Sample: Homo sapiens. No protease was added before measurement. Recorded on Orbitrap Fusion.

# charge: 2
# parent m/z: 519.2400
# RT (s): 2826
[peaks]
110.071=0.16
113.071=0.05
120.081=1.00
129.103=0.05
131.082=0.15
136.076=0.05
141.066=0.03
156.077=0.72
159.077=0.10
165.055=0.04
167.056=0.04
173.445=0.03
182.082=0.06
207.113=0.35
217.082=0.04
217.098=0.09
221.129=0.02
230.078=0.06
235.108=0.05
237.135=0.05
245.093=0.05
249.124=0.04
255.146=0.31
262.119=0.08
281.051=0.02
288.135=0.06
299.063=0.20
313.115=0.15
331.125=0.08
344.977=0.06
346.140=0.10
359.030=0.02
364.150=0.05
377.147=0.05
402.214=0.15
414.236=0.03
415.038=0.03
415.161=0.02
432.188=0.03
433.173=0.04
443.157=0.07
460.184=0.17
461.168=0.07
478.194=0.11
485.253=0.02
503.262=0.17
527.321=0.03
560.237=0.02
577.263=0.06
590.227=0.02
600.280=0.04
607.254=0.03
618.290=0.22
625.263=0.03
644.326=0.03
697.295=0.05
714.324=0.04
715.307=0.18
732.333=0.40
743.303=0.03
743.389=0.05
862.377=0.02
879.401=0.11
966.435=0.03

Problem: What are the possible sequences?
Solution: ASFNDTFVH
Assignment confidence: confident
Runners-up: none close

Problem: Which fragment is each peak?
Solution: 110.071 [H immonium], 120.081 [F immonium], 131.082 [a2], 141.066 [b2-H2O], 156.077 [y1], 159.077 [b2], 207.113 [int SF-CO], 217.082 [int DT], 217.098 [int SF-H2O], 221.129 [int TF-CO], 230.078 [int ND], 235.108 [int SF], 237.135 [y2-H2O], 249.124 [int TF], 255.146 [y2], 262.119 [int FN], 288.135 [b3-H2O], 313.115 [int NDT-H2O], 331.125 [int NDT], 346.140 [int DTF-H2O], 364.150 [int DTF], 377.147 [int FND], 402.214 [y3], 478.194 [int FNDT], 485.253 [y4-H2O], 503.262 [y4], 600.280 [y5-H2O], 618.290 [y5], 714.324 [y6-H2O], 715.307 [y6-NH3], 732.333 [y6], 862.377 [y7-NH3], 879.401 [y7], 966.435 [y8]

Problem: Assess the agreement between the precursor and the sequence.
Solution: Error +3.9 ppm vs. calculated m/z 519.2380.

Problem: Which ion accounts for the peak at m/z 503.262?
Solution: Ion: y4. m/z: 503.262. Corresponds to the last 4 residues (TFVH), charge 1+.